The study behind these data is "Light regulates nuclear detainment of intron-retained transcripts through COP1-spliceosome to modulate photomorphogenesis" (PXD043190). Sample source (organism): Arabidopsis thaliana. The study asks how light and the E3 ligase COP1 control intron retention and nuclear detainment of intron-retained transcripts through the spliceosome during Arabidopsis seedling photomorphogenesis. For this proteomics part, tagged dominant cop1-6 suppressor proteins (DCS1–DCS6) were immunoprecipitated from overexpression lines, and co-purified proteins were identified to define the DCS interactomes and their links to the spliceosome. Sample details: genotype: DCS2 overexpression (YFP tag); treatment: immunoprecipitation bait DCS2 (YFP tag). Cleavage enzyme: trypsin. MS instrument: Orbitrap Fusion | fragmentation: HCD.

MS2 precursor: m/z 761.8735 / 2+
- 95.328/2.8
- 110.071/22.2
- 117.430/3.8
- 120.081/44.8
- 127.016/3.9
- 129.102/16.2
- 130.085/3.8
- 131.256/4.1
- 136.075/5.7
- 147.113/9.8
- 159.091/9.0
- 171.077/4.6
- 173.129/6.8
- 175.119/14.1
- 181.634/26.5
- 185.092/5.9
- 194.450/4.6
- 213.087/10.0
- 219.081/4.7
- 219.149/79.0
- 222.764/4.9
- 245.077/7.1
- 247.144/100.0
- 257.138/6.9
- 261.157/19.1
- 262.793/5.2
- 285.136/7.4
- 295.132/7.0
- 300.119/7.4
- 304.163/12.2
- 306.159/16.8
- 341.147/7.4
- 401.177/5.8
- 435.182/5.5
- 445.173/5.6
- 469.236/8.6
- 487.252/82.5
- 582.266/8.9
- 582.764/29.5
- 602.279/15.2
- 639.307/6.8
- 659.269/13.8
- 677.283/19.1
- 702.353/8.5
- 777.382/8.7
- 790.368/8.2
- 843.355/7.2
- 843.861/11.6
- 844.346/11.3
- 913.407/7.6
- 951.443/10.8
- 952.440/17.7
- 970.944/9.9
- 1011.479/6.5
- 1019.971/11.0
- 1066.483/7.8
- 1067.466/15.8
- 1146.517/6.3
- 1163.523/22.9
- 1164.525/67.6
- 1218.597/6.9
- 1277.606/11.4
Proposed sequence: FVLPDSYVDPENK (prob. 99%)
Modified residues: none | Chemical formula: C70H103N15O23 | Intensity explained: 51% | Cleavages seen: 7 of 12 | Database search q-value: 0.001 | Observed mass: 1521.732 Da | Residues the ladder does not order: F1-V2, P4-D5, S6-V8, P10-E11
Assignments: 247.144 (b2); 487.252 (y4); 219.149 (a2); 120.081 (Imm-F); 1163.523 (y10); 261.157 (y2); 677.283 (internal PDSYVD); 129.102 (y1-18); 602.279 (y5); 951.443 (y8); 213.087 (internal PD); 147.113 (y1); 582.266 (y10^2); 469.236 (y4-18); 341.147 (internal PEN); 300.119 (internal PDS); 185.092 (internal PD-28); 136.075 (Imm-Y); 130.085 (y1-17)